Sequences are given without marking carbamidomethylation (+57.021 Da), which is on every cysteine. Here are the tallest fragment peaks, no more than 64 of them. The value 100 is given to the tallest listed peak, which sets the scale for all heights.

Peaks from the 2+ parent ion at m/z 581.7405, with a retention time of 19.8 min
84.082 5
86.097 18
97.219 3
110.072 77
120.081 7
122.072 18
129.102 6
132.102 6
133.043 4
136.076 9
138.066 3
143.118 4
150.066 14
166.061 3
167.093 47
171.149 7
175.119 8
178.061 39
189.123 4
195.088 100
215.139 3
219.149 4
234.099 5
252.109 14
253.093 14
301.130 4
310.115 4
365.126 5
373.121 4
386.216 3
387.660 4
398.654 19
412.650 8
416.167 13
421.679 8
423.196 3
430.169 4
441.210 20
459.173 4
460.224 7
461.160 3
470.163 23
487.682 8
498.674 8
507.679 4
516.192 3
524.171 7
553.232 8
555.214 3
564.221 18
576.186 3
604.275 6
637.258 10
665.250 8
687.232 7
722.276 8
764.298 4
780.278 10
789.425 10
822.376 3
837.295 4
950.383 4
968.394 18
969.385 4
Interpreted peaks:
b2	195.088
immonium H	110.072
a2	167.093
y4	441.210
y8	968.394
immonium L/I	86.097
b3	252.109
internal HD	253.093
immonium Y	136.076
b8^2	487.682
b6	722.276
y9^2	553.232
immonium F	120.081
y5	604.275
y1	132.102
internal GFC	365.126
b3-H2O	234.099
internal YH	301.130
immonium C(cam)	133.043
y6	764.298
y8-H2O	950.383
internal HDG	310.115
b7^2	430.169
y2	189.123
y4-H2O	423.196
internal CYH	461.160
b9^2	516.192
internal CYHD	576.186
Peptide: GHGFCYHDGL, 0.99
Mods: only the fixed ones
Formula: C51H67N15O15S
Intensity explained: 57%
Backbone bonds with an ion: 9 of 9
From protein: Lipoprotein (MXAN_5450, Q1D180)
Protein positions: 387-396
Species: Myxococcus xanthus
Measured neutral mass: 1161.466 Da
Residues whose order the peaks leave open: none

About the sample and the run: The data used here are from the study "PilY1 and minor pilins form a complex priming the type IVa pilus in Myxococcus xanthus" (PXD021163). The sample under study is from Myxococcus xanthus DK 1622. The sample: strain: DK1622 derivative. The proteins had been digested by trypsin. The instrument was Q Exactive.